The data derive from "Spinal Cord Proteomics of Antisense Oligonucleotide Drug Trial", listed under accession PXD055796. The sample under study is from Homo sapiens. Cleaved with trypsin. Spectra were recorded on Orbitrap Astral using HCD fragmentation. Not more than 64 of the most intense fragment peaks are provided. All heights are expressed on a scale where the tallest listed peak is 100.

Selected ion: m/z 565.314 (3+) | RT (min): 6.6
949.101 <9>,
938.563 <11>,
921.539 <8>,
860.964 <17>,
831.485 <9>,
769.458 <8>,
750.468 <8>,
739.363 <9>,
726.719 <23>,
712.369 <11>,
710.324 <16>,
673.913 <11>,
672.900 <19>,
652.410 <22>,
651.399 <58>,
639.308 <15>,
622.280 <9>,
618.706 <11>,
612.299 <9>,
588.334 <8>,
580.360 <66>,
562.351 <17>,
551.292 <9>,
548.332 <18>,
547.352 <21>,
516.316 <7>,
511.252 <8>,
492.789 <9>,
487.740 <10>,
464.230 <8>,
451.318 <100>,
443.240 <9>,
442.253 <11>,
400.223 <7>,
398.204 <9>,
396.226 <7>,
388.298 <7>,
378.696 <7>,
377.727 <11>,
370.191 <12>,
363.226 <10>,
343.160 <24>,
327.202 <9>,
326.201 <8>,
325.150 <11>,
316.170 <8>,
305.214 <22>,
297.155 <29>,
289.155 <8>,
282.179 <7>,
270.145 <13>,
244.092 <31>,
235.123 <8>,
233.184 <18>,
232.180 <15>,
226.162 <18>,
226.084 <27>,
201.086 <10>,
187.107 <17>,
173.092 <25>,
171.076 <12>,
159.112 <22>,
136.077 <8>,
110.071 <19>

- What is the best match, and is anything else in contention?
  ENVVQSVTSVAEK(tmtpro) [99%]

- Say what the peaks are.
  451.318: y1, 226.162: y1++, 580.360: y2, 651.399: y3, 326.201: y3++, 750.468: y4, 244.092: b2, 343.160: b3, 562.351: y2-H2O, 226.084: b2-H2O, 325.150: b3-H2O, 639.308: b6-H2O, 739.363: b7-NH3, 159.112: internal SV-CO, 173.092: internal AE-CO, 187.107: internal SV, 201.086: internal AE, 327.202: internal VVQ, 305.214: cleaved tag